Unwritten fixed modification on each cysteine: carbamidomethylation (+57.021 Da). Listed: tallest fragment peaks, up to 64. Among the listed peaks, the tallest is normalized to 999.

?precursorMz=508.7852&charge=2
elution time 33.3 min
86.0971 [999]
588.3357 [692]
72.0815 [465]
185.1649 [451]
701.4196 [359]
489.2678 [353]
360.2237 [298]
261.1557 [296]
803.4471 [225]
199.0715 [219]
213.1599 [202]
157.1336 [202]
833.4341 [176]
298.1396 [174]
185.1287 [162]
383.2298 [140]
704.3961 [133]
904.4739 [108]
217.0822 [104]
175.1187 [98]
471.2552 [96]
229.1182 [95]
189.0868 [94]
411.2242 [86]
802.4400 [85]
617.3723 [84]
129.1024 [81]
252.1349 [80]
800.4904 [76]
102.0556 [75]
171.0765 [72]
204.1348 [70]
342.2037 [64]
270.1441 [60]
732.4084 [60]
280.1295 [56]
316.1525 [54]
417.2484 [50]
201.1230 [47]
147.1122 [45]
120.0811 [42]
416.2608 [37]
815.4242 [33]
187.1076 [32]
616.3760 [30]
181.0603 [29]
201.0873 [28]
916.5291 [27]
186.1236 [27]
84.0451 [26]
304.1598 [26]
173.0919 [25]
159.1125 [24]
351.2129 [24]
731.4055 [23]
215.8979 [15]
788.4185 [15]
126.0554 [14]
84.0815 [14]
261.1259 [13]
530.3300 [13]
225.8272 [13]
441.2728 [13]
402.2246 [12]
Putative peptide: ESVIVEVGGK, confident, 99%
Modified residues: none
Molecular formula: C44H77N11O16
Theoretical neutral mass: 1015.5550 Da
Precursor mass error: +0.9 ppm
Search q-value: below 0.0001
Precursor neutral mass: 1015.556 Da
Ions assigned:
86.0971 [999] imm. L/I
588.3357 [692] y6+
72.0815 [465] imm. V
185.1649 [451] n/a
701.4196 [359] y7+
489.2678 [353] y5+
360.2237 [298] y4+
261.1557 [296] y3+
803.4471 [225] n/a
199.0715 [219] b2-H2O+
213.1599 [202] n/a
157.1336 [202] n/a
833.4341 [176] n/a
298.1396 [174] b3-H2O+
185.1287 [162] n/a
383.2298 [140] n/a
704.3961 [133] n/a
904.4739 [108] n/a
217.0822 [104] b2+
175.1187 [98] n/a
471.2552 [96] y5-H2O+
229.1182 [95] int(VE)
189.0868 [94] a2+
411.2242 [86] b4-H2O+
802.4400 [85] n/a
617.3723 [84] n/a
129.1024 [81] y1-H2O+
252.1349 [80] n/a
800.4904 [76] y8+
102.0556 [75] a1+
171.0765 [72] n/a
204.1348 [70] y2+
342.2037 [64] y7-H2O++
270.1441 [60] n/a
732.4084 [60] n/a
280.1295 [56] n/a
316.1525 [54] b3+
417.2484 [50] n/a
201.1230 [47] int(VE-CO)
147.1122 [45] y1+
120.0811 [42] n/a
416.2608 [37] n/a
815.4242 [33] n/a
187.1076 [32] y2-NH3+
616.3760 [30] n/a
181.0603 [29] n/a
201.0873 [28] n/a
916.5291 [27] n/a
186.1236 [27] y2-H2O+
84.0451 [26] imm. E-H2O
304.1598 [26] n/a
173.0919 [25] n/a
159.1125 [24] n/a
351.2129 [24] y7++
731.4055 [23] n/a
215.8979 [15] n/a
788.4185 [15] n/a
126.0554 [14] n/a
84.0815 [14] imm. K-NH3
261.1259 [13] n/a
530.3300 [13] n/a
225.8272 [13] n/a
441.2728 [13] int(VIVE)
402.2246 [12] n/a
Likely co-fragmented peptide: VLADTVAAVR, 2+, precursor 507.80. Ions: y1+ 175.1187, b2+ 213.1599, y4+ 416.2608, y6+ 616.3760, y7+ 731.4055, y8+ 802.4400

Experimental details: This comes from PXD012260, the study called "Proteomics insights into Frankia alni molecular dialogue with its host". Organism: Frankia alni ACN14a. The sample: strain: ACN14a. Digest: trypsin. Instrument used: Q Exactive.